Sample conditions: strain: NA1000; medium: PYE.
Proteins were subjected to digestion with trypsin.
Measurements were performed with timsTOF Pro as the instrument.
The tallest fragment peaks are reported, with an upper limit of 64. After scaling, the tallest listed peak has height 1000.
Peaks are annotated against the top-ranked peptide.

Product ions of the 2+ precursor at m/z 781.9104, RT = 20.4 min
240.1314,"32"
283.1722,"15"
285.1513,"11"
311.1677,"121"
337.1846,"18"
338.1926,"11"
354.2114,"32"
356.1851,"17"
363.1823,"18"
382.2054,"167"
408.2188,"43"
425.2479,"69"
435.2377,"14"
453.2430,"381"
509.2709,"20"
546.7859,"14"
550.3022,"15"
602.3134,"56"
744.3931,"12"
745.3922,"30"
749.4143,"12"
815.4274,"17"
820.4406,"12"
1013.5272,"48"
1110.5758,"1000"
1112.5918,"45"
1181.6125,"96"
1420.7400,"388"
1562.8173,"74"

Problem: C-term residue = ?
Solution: Lysine, symbol K.

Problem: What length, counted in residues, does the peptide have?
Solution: 18 residues long.

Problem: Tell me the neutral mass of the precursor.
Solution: 1561.806 Da [(m/z − 1.00728) × 2].

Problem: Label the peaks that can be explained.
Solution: 363.1823 -> y3 +SEK, 602.3134 -> y6 +PAA, 744.3931 -> y8 +AA, 815.4274 -> y9 +A, 408.2188 -> y9^2, 1013.5272 -> y11 +PT, 1110.5758 -> y12 +P, 1181.6125 -> y13 +A, 1420.7400 -> y16 +PAA, 240.1314 -> b3 +AAP, 311.1677 -> b4 +A, 382.2054 -> b5 +A, 453.2430 -> b6 +A, 550.3022 -> b7 +P, 546.7859 -> y12-H2O^2, 435.2377 -> b6-H2O, 354.2114 -> a5, 425.2479 -> a6, 1562.8173 -> p, 337.1846 -> int. AAPP, 509.2709 -> int. PPTAAA

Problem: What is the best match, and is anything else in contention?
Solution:
#1 AAPAAAPPTAAAPAASEK: almost certain, 99%

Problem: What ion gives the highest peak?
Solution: The peak at m/z 1110.5758 comes from y12, that is, the last 12 residues (PPTAAAPAASEK), charge 1+.

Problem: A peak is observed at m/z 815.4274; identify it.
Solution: m/z: 815.4274 | Ion: y9 | Description: the last 9 residues (AAAPAASEK), charge 1+

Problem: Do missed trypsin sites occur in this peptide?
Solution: No.